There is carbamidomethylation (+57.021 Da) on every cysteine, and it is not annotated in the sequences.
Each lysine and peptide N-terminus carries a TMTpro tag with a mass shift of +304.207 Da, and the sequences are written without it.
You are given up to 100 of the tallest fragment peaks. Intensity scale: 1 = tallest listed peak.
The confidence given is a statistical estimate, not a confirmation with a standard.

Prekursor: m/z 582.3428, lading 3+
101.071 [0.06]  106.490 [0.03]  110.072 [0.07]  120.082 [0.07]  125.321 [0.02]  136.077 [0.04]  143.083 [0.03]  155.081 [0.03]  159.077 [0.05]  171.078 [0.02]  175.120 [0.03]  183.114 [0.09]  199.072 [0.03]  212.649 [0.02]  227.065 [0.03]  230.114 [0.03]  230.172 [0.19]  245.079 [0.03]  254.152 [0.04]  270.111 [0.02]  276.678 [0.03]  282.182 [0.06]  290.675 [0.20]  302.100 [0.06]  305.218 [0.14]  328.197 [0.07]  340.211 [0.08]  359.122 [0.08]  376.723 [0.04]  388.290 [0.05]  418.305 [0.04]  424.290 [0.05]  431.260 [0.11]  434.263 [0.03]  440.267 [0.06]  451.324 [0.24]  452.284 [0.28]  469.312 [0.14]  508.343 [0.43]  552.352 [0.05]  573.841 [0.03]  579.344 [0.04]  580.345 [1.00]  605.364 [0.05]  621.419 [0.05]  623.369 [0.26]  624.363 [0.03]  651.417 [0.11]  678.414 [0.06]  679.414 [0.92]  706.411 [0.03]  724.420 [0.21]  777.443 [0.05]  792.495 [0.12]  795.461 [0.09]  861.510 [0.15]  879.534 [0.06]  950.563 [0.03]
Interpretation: FQVLSAATDGK
Assignment confidence: 0.99
Lower-ranked matches: none found
Molecular formula: C66[13C]14H131N15[15N]4O23; Error: +2.8 ppm; Intensity explained: 70%; Backbone bonds with an ion: 10 of 10; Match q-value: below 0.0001; Stretches of unproven order: none
Marked peaks: {"101.071": "immonium Q", "120.082": "immonium F", "143.083": "AA internal", "159.077": "SA internal", "230.114": "SAA internal", "305.218": "whole tag", "424.290": "a1+", "451.324": "y1+", "452.284": "b1+", "508.343": "y2+", "552.352": "a2+", "580.345": "b2+", "605.364": "y3-H2O+", "623.369": "y3+", "651.417": "a3+", "679.414": "b3+", "706.411": "y4-H2O+", "724.420": "y4+", "777.443": "y5-H2O+", "792.495": "b4+", "795.461": "y5+", "861.510": "b5-H2O+", "879.534": "b5+", "950.563": "b6+"}

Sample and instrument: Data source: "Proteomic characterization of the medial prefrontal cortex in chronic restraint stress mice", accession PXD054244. organism=Mus musculus. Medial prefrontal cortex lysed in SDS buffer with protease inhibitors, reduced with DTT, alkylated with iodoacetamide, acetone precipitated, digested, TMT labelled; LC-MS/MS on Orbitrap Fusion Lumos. The sample: material: medial prefrontal cortex. The proteins had been digested by trypsin. Data were collected on Orbitrap Fusion Lumos.